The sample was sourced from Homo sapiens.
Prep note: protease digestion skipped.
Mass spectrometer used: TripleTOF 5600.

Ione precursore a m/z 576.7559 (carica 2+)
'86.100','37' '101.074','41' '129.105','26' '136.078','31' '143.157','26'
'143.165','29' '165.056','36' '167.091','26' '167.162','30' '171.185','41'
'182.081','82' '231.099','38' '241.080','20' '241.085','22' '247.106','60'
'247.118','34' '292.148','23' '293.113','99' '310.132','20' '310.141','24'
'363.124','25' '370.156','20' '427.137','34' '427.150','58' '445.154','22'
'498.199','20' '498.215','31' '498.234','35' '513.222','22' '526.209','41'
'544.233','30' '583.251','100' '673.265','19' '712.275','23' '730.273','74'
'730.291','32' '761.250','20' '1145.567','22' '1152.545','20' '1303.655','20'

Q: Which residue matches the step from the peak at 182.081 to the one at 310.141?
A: Difference 128.060, in line with glutamine (Q) (residue mass 128.059).

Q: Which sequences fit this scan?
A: {"EEADVEGIQY": "99%"}

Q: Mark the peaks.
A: 182.081 = y1 +Y, 310.141 = y2 +Q, 445.154 = b4, 544.233 = b5 +V, 673.265 = b6 +E, 730.291 = b7 +G, 293.113 = y2-17, 241.080 = b2-18, 427.150 = b4-18, 526.209 = b5-18, 712.275 = b7-18, 231.099 = a2, 136.078 = imm. Y